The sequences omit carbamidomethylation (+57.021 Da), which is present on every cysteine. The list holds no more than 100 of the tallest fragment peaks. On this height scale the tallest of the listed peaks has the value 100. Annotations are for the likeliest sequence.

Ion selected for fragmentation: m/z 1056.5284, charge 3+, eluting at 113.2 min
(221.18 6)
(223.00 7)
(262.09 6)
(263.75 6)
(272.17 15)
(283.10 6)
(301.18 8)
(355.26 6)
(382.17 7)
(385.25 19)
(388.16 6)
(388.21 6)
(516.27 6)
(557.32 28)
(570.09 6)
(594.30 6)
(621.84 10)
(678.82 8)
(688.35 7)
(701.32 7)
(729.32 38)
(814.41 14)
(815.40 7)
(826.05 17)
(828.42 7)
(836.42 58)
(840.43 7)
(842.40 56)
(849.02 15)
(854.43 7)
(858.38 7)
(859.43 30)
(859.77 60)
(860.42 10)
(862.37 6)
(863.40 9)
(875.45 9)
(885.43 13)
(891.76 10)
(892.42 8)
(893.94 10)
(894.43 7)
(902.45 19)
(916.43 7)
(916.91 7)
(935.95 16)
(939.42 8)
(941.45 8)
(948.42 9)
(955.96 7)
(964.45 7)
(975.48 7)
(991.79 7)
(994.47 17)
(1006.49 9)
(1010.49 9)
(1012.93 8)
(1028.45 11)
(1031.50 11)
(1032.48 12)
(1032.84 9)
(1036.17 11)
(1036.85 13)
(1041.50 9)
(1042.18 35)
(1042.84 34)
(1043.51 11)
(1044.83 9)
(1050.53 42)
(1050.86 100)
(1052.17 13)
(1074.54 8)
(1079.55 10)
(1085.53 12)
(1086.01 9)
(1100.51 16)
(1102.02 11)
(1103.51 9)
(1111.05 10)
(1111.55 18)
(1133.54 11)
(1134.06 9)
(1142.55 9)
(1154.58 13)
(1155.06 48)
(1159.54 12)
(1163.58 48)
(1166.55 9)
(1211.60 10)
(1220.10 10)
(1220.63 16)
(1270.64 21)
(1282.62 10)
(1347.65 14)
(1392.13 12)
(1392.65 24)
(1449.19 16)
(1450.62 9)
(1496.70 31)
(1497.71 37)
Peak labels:
ion	m/z
y2 +PR	272.17
y3 +L	385.25
y9²⁺	557.32
y10²⁺ +E	621.84
y13²⁺ +WNE	836.42
y14²⁺ +D	893.94
y19²⁺	1163.58
y20²⁺ +I	1220.10
b6	729.32
b7 +I	842.40
b13	1496.70
b23²⁺	1392.13
y14-NH3²⁺	885.43
y19-H2O²⁺	1154.58
y19-NH3²⁺	1155.06
y20-NH3²⁺	1211.60
a6	701.32
parent-H2O³⁺	1050.53
parent-NH3³⁺	1050.86
b13 isotope	1497.71
Putative peptide: LGYEEHIPGQTRDWNEELQTTRELPR, good, 90%
Mods: none | Elemental formula: C137H211N41O46 | Monoisotopic mass: 3166.5432 Da | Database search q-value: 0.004 | Stretches of unproven order: L1-H6, P8-R12, W14-E16, L18-E23, P25-R26

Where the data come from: Organisms in this study: Homo sapiens and Mus musculus. Enzymatic digestion was performed using trypsin. Measurements were performed with Q Exactive as the instrument.